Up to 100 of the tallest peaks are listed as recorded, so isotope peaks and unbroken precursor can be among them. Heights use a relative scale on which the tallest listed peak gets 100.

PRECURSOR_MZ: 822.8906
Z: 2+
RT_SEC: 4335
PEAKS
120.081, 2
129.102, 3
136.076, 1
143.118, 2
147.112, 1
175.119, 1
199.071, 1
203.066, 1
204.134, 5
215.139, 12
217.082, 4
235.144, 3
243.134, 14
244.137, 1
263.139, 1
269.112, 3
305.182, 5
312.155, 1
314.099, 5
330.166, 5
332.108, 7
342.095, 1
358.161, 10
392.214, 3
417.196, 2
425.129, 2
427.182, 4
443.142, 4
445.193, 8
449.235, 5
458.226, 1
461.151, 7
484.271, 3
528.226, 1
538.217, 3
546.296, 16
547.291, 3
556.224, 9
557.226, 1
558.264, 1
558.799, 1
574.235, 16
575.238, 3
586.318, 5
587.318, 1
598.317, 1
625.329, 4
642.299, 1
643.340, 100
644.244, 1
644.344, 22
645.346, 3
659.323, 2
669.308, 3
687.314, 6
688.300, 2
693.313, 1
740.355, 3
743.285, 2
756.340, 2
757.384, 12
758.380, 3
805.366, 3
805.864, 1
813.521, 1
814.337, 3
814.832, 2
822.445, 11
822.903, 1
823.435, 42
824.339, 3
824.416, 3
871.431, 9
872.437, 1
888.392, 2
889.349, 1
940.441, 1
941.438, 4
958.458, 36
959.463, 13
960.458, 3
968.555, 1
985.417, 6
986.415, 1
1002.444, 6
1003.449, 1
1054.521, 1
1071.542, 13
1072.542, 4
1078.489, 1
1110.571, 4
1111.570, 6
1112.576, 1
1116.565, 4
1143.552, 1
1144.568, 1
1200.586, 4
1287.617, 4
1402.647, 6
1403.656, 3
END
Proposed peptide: no reliable match
Measured neutral mass: 1643.767 Da

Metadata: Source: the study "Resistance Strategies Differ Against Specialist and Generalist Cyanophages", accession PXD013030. Sample conditions: organism: Synechococcus; treatment: cyanophage infection. Peptides were generated by digestion with trypsin. Fragmentation was carried out by HCD, with Q Exactive as the instrument.